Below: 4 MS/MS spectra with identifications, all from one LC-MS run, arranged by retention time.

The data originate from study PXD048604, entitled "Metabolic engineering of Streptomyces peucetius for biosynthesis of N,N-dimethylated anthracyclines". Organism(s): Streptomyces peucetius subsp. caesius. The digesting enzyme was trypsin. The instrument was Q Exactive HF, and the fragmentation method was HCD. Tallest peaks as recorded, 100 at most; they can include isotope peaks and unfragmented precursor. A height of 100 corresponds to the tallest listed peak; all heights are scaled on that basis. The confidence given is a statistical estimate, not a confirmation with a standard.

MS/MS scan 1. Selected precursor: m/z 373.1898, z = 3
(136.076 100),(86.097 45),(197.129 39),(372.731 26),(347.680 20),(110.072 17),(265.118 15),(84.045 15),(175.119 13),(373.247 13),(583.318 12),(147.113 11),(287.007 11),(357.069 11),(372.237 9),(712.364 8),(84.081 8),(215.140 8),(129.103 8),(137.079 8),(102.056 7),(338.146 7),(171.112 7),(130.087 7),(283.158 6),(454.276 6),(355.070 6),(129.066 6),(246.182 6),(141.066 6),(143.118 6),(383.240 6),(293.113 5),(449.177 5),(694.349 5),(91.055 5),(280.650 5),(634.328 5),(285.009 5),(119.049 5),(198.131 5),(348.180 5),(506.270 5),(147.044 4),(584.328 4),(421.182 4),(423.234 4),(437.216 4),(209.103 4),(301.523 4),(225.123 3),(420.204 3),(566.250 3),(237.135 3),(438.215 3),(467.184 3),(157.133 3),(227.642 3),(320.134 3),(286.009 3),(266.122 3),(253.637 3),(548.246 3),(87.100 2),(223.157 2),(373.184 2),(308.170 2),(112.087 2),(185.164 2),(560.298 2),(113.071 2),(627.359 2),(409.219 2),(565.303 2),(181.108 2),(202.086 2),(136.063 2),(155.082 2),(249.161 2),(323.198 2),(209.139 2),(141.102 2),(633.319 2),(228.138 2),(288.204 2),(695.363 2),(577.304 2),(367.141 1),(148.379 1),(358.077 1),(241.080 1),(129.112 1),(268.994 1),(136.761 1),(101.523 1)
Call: ELYEEAHVK
Estimated probability: 99%
Runners-up: none found
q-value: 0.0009
Marked peaks: 84.045: E-H2O immonium, 84.081: K-NH3 immonium, 86.097: L/I immonium, 87.100: L/I immonium isotope, 102.056: a1, 110.072: H immonium, 129.103: y1-H2O, 130.087: y1-NH3, 136.076: Y immonium, 137.079: Y immonium isotope, 147.113: y1, 181.108: int. AH-CO, 209.103: int. AH, 209.139: int. HV-CO, 215.140: a2, 225.123: b2-H2O, 227.642: y4²⁺, 237.135: int. HV, 246.182: y2, 265.118: int. YE-CO, 266.122: int. YE-CO isotope, 283.158: y5-H2O²⁺, 293.113: int. YE, 308.170: int. AHV, 320.134: int. EAH-H2O, 338.146: int. EAH, 347.680: y6-H2O²⁺, 348.180: y6-H2O²⁺ isotope, 383.240: y3, 437.216: int. EAHV, 454.276: y4, 583.318: y5, 694.349: y6-H2O, 712.364: y6

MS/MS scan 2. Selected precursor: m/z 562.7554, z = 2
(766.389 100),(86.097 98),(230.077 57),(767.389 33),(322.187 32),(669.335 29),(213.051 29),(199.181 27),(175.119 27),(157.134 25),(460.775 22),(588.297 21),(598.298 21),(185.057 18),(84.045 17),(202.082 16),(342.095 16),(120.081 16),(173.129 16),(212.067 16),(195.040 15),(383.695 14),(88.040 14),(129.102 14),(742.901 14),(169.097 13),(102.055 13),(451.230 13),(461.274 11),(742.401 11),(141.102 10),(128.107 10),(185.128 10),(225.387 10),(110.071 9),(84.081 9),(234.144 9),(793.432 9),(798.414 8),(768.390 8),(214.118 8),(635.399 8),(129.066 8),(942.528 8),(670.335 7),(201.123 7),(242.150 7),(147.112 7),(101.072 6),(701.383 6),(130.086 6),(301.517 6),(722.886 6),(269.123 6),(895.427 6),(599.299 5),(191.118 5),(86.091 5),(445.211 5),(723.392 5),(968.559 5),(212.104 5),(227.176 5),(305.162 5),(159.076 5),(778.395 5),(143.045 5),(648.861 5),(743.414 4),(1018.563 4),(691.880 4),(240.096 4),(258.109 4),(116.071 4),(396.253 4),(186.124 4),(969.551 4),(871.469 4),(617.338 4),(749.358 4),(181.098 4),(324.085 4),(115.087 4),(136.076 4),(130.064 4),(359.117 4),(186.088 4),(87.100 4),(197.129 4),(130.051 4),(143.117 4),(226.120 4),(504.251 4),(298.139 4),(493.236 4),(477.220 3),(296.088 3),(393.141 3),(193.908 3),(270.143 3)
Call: DNEPAFEFR
Estimated probability: 99%
Runners-up: none found
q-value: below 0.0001
Marked peaks: 84.045: E-H2O immonium, 88.040: a1, 102.055: E immonium, 120.081: F immonium, 175.119: y1, 202.082: a2, 212.067: b2-H2O, 213.051: b2-NH3, 230.077: b2, 298.139: int. EPA, 305.162: y2-NH3, 322.187: y2, 342.095: b3-NH3, 359.117: b3, 383.695: y6²⁺, 445.211: int. EPAF, 451.230: y3, 598.298: y4, 599.299: y4 isotope, 669.335: y5, 670.335: y5 isotope, 749.358: y6-NH3, 766.389: y6, 767.389: y6 isotope, 768.390: y6 2nd isotope, 895.427: y7

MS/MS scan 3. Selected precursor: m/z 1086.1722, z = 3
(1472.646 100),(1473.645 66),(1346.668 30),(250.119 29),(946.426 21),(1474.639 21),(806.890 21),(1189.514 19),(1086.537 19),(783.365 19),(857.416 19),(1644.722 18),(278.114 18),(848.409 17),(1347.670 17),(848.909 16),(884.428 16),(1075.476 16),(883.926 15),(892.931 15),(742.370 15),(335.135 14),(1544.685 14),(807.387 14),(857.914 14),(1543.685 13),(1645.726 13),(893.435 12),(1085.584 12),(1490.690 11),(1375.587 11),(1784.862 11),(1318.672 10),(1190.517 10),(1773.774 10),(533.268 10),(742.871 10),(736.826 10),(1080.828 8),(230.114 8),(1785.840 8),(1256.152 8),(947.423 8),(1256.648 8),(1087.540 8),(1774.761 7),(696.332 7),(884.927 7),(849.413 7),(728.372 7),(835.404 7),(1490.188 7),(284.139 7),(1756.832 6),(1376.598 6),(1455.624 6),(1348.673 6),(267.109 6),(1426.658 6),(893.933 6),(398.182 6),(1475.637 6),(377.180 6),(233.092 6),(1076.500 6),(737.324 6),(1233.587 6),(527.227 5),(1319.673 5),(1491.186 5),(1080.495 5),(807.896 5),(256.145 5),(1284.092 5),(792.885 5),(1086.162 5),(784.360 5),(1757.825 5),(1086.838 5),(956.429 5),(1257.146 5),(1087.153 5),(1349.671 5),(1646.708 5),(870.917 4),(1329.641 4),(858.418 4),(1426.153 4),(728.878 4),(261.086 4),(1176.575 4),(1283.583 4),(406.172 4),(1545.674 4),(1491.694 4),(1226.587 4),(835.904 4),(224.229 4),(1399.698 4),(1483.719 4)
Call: NYGAGIDDRLTGLHETAPWNEYSYGVSDR
Estimated probability: 99%
Runners-up: none found
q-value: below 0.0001
Marked peaks: 230.114: y4-NH3²⁺, 250.119: a2, 256.145: int. PW-CO, 261.086: b2-NH3, 267.109: int. HE, 278.114: b2, 284.139: int. PW, 335.135: b3, 377.180: y3, 398.182: int. PWN, 406.172: b4, 527.227: int. PWNE, 533.268: y5, 696.332: y6, 736.826: y12²⁺, 737.324: y12²⁺ isotope, 742.370: b14²⁺, 742.871: b14²⁺ isotope, 783.365: y7, 806.890: b15²⁺, 807.387: b15²⁺ isotope, 848.409: b16-H2O²⁺, 848.909: b16-H2O²⁺ isotope, 849.413: b16-H2O²⁺ 2nd isotope, 857.416: b16²⁺, 857.914: b16²⁺ isotope, 858.418: b16²⁺ 2nd isotope, 883.926: b17-H2O²⁺, 884.428: b17-H2O²⁺ isotope, 884.927: b17-H2O²⁺ 2nd isotope, 892.931: b17²⁺, 893.435: b17²⁺ isotope, 893.933: b17²⁺ 2nd isotope, 946.426: y8, 947.423: y8 isotope, 1075.476: y9, 1086.162: precursor³⁺, 1176.575: b11, 1189.514: y10, 1190.517: y10 isotope, 1233.587: b12, 1318.672: a13, 1319.673: a13 isotope, 1329.641: b13-NH3, 1346.668: b13, 1347.670: b13 isotope, 1348.673: b13 2nd isotope, 1349.671: b13 3rd isotope, 1375.587: y11, 1376.598: y11 isotope, 1426.153: y25²⁺, 1426.658: y25²⁺ isotope, 1455.624: y12-NH3, 1472.646: y12, 1473.645: y12 isotope, 1474.639: y12 2nd isotope, 1475.637: y12 3rd isotope, 1483.719: b14, 1490.188: y27²⁺, 1490.690: y27²⁺ isotope, 1491.186: y27²⁺ 2nd isotope, 1491.694: y27²⁺ 3rd isotope, 1543.685: y13, 1544.685: y13 isotope, 1644.722: y14, 1645.726: y14 isotope, 1773.774: y15, 1784.862: b17

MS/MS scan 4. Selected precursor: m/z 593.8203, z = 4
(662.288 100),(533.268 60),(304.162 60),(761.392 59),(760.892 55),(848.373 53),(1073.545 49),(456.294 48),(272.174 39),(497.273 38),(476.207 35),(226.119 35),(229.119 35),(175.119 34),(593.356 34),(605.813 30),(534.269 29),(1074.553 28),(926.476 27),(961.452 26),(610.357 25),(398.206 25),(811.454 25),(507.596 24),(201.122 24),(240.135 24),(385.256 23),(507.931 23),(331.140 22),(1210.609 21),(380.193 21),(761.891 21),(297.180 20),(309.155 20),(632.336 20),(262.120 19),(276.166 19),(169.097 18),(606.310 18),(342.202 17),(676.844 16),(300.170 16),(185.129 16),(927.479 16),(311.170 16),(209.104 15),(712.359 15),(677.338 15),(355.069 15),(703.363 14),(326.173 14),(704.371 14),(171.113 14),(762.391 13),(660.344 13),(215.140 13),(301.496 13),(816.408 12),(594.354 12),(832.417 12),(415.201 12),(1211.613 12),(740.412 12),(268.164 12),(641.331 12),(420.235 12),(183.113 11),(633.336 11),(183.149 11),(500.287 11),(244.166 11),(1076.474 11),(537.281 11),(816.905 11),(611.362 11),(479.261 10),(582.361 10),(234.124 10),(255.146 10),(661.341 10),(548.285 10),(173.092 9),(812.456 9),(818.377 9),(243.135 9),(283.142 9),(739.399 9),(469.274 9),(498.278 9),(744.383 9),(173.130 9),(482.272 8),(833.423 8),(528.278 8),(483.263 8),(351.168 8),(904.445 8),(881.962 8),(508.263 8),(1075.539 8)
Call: IPGATAVLEPAAAHFDAFHALPR
Estimated probability: 99%
Runners-up: none found
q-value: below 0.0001
Marked peaks: 175.119: y1, 183.149: a2, 226.119: int. PGA, 240.135: int. PAA, 255.146: y2-NH3, 268.164: b3, 272.174: y2, 297.180: y5²⁺, 311.170: int. PAAA, 342.202: int. VLE, 385.256: y3, 398.206: int. PGATA, 456.294: y4, 497.273: int. PGATAV, 498.278: int. PGATAV isotope, 507.596: y14³⁺, 507.931: y14³⁺ isotope, 508.263: y14³⁺ 2nd isotope, 528.278: y9-H2O²⁺, 537.281: y9²⁺, 582.361: a7, 605.813: y10²⁺, 606.310: y10²⁺ isotope, 610.357: b7, 611.362: b7 isotope, 641.331: y11²⁺, 676.844: y12²⁺, 703.363: y13-H2O²⁺, 712.359: y13²⁺, 740.412: y6, 760.892: y14²⁺, 761.392: y14²⁺ isotope, 761.891: y14²⁺ 2nd isotope, 762.391: y14²⁺ 3rd isotope, 811.454: y7, 812.456: y7 isotope, 816.408: y15-H2O²⁺, 816.905: y15-H2O²⁺ isotope, 881.962: y16²⁺, 926.476: y8, 927.479: y8 isotope, 1073.545: y9, 1210.609: y10, 1211.613: y10 isotope
Probable co-eluting peptide: LAGSPYATLAEAVGAETR [z=3] - 185.129: b2, 276.166: y2, 533.268: y5, 632.336: y6, 832.417: y8, 1074.553: b11